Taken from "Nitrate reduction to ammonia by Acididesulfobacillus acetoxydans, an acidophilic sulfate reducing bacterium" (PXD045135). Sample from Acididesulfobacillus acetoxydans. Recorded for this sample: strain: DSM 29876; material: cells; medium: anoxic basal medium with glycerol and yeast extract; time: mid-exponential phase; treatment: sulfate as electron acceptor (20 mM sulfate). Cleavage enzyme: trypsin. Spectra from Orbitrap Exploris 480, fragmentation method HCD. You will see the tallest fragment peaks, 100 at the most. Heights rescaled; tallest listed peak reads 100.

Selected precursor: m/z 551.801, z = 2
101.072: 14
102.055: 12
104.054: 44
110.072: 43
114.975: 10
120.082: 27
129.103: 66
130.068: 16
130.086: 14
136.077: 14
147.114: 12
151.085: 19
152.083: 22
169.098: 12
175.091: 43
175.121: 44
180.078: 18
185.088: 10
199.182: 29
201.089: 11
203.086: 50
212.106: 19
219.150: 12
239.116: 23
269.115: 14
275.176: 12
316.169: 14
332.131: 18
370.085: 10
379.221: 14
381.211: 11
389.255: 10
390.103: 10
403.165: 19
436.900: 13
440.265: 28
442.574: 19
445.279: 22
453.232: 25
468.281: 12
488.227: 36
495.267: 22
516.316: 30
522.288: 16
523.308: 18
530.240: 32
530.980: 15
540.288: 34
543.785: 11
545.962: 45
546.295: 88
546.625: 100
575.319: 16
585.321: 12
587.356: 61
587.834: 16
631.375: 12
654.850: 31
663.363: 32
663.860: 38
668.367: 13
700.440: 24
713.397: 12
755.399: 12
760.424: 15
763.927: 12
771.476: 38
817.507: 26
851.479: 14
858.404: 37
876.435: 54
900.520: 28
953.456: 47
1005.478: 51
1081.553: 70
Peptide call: MAEAIAAGIQK
Confidence in the match: almost certain
PTMs: none | Formula: C47H83N13O15S | Calculated monoisotopic mass: 1101.5852 Da | Explained intensity: 26% | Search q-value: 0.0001 | Organism: Acididesulfobacillus acetoxydans | Observed mass: 1101.587 Da | Residues whose order the peaks leave open: M1-A2, G8-I9
Matched peaks:
m/z 101.07: immonium Q
m/z 102.06: immonium E
m/z 104.05: immonium M
m/z 129.10: y1-H2O
m/z 130.09: y1-NH3
m/z 147.11: y1
m/z 175.09: a2
m/z 203.09: b2
m/z 275.18: y2
m/z 332.13: b3
m/z 403.17: b4
m/z 445.28: y4
m/z 516.32: y5
m/z 587.36: y6
m/z 700.44: y7
m/z 771.48: y8
m/z 900.52: y9